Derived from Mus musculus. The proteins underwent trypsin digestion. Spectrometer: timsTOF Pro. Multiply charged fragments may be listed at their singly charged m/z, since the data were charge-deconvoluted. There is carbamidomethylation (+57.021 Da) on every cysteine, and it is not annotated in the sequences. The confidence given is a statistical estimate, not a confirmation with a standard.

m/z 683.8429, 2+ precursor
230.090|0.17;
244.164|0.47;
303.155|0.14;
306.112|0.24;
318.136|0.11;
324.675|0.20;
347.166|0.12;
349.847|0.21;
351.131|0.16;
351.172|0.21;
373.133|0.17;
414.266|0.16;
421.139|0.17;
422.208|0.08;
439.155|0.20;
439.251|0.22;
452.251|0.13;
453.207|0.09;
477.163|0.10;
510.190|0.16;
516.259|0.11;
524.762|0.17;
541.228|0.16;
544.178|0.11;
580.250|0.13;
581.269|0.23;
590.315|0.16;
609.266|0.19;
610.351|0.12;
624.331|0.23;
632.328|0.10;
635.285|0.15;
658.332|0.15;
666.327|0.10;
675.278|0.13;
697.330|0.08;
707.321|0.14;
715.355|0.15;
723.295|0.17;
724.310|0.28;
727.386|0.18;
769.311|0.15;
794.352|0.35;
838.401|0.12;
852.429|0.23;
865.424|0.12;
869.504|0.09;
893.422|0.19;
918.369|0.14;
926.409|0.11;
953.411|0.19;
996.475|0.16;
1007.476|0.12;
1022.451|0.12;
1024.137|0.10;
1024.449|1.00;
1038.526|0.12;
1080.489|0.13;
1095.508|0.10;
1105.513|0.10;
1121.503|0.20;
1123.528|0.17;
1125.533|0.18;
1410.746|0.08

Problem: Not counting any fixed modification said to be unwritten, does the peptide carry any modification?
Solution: The answer is no.

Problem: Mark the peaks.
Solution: {"244.164": "y2", "414.266": "y4", "658.332": "y6", "715.355": "y7", "852.429": "y8", "838.401": "b8", "953.411": "b9", "1024.449": "b10", "1123.528": "b11", "524.762": "y10-NH3++", "635.285": "b6-NH3", "1105.513": "b11-H2O", "373.133": "int GEDA", "439.155": "int HGED"}

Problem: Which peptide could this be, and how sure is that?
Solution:
- VMAVNHGEDAVPK 0.99

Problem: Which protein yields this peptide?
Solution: Late secretory pathway protein AVL9 homolog (Avl9, Q80U56), residues 280 to 292.

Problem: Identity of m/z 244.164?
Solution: It is y2 at m/z 244.164: the last 2 residues (PK), charge 1+.

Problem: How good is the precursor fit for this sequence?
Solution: theoretical_mz=683.8428; error=+0.1 ppm.